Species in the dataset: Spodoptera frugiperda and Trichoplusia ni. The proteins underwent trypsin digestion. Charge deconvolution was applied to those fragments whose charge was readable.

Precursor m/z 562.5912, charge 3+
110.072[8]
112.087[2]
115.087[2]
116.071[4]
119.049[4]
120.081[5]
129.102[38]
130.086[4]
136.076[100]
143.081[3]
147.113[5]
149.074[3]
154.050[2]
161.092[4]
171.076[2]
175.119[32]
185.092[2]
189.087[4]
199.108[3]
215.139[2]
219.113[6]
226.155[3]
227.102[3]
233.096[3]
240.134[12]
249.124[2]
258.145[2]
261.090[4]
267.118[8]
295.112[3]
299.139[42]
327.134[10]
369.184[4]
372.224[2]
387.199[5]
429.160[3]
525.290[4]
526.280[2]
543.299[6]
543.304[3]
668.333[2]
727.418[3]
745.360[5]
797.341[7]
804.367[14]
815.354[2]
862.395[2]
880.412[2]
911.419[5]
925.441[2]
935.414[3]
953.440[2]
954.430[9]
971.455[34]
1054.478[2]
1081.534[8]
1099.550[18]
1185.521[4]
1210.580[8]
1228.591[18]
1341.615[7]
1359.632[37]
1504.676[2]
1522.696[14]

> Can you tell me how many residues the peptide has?
The peptide has 13 residues.

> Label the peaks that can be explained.
175.119 y1; 387.199 y3; 543.299 y4; 745.360 y6; 971.455 y8; 1099.550 y9; 1228.591 y10; 1359.632 y11; 1522.696 y12; 327.134 b2; 369.184 y3-H2O; 525.290 y4-H2O; 953.440 y8-H2O; 954.430 y8-NH3; 1081.534 y9-H2O; 1210.580 y10-H2O; 1341.615 y11-H2O; 1504.676 y12-H2O; 299.139 a2; 199.108 PE-CO internal; 226.155 KP internal; 227.102 PE internal; 233.096 ME-CO internal; 240.134 EK-H2O internal; 258.145 EK internal; 261.090 ME internal; 267.118 YM-CO internal; 295.112 YM internal; 429.160 PESD internal; 112.087 immonium R-NH3; 136.076 immonium Y

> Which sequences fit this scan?
YYMEKPESDRPDR [0.99]

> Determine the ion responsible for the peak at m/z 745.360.
The identity of the m/z 745.360 peak is y6: the last 6 residues (SDRPDR), charge 1+.